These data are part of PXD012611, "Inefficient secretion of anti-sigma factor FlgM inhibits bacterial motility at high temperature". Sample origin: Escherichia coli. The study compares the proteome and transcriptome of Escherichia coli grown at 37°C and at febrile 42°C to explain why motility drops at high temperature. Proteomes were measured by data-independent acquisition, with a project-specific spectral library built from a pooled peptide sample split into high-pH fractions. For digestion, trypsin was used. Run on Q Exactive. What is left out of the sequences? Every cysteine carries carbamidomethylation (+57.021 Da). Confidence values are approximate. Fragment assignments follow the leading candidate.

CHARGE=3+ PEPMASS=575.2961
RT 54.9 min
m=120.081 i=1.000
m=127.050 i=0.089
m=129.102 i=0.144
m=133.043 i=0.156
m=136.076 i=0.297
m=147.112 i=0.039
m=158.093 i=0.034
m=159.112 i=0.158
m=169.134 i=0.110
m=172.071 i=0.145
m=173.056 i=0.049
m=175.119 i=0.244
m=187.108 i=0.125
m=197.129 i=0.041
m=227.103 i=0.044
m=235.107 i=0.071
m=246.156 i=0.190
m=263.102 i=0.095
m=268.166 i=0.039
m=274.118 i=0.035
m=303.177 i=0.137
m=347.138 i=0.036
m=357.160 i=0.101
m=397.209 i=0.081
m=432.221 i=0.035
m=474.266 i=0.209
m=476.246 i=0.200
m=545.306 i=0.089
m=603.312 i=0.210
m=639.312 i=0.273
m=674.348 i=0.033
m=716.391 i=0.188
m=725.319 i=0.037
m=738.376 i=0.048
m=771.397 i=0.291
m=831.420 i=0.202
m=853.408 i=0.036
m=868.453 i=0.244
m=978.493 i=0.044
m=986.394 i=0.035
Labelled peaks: 175.119 (y1), 303.177 (y2), 432.221 (y3), 545.306 (y4), 674.348 (y5), 771.397 (y6), 868.453 (y7), 187.108 (b2), 347.138 (b3), 158.093 (y1-NH3), 159.112 (a2), 268.166 (int PVA), 357.160 (int VCP), 397.209 (int PVAE), 133.043 (imm. C(cam))
Top candidate: SVCPVAELPPEIEQR (confident)
PTMs: only the fixed ones; Chemical formula: C74H122N20O25S; Theoretical neutral mass: 1722.8611 Da; Order not shown by the fragments: S1-V2, P4-L8